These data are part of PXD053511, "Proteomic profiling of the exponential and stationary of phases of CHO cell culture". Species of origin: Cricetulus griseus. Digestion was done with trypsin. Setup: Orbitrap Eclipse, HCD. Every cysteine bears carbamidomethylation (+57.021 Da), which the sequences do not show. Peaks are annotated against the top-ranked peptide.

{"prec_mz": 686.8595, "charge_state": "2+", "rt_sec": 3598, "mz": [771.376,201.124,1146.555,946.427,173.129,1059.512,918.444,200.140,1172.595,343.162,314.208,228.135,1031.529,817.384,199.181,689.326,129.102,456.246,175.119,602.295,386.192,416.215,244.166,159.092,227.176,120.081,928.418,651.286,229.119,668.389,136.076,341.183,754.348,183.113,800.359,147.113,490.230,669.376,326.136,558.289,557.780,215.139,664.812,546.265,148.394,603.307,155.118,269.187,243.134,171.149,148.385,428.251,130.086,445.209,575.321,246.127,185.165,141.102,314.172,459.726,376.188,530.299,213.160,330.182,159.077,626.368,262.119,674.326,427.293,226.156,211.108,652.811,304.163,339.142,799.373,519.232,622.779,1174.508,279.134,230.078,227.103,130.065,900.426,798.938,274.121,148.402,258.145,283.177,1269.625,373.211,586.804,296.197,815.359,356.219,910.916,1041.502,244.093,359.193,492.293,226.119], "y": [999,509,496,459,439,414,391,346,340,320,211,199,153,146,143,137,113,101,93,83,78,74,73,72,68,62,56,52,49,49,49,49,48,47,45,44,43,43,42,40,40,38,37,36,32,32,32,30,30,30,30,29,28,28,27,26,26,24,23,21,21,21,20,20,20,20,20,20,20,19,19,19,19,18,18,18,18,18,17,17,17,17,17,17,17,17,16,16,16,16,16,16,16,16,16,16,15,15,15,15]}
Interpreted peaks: 129.10 y1-H2O, 130.09 y1-NH3, 147.11 y1, 159.09 imm(W), 173.13 a2, 183.11 b2-H2O, 201.12 b2, 226.16 y2-H2O, 244.17 y2, 296.20 b3-H2O, 314.21 b3, 341.18 y3-H2O, 356.22 internal IIE, 359.19 y3, 416.22 y4, 427.29 b4, 586.80 y10++, 602.30 y5, 689.33 y6, 799.37 y7-H2O, 800.36 y7-NH3, 817.38 y7, 928.42 y8-H2O, 946.43 y8, 1041.50 y9-H2O, 1059.51 y9, 1172.60 y10
Putative IDs:
1. TVIIEQSWGS[Formyl]PK	fairly confident, 90%
Theoretical neutral mass: 1371.7034 Da
Explained intensity: 41%
Bonds covered: 10 of 11
Measured neutral mass: 1371.704 Da
Residues the ladder does not order: T1-V2